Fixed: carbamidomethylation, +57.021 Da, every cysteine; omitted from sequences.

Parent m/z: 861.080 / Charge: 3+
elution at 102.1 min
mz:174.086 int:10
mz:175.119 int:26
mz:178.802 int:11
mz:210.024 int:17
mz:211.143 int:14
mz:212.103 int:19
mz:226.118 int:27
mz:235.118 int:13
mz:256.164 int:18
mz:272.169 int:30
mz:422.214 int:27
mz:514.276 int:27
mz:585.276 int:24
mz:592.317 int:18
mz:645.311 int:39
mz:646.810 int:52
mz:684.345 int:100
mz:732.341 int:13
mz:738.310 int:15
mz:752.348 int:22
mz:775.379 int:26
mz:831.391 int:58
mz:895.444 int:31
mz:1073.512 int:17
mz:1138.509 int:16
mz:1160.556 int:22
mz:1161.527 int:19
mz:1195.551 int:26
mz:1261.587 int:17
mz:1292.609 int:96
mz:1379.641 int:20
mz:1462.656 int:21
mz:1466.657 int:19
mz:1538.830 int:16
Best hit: HGNIYVPNPQAETSEIWMQNPR (near certain)
Modified residues: none
Formula: C113H169N33O35S
Observed mass: 2580.218 Da
Fragment matches: y1 175.119, int. PN 212.103, int. PQ 226.118, y2 272.169, b4 422.214, y4 514.276, b5 585.276, y5 645.311, b6 684.345, y6 831.391, b8 895.444, y8 1073.512, y9 1160.556, b21-NH3²⁺ 1195.551, y10 1261.587

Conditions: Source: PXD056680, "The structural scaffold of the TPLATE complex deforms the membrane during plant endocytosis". Sample species: Arabidopsis thaliana. The digest was prepared with trypsin.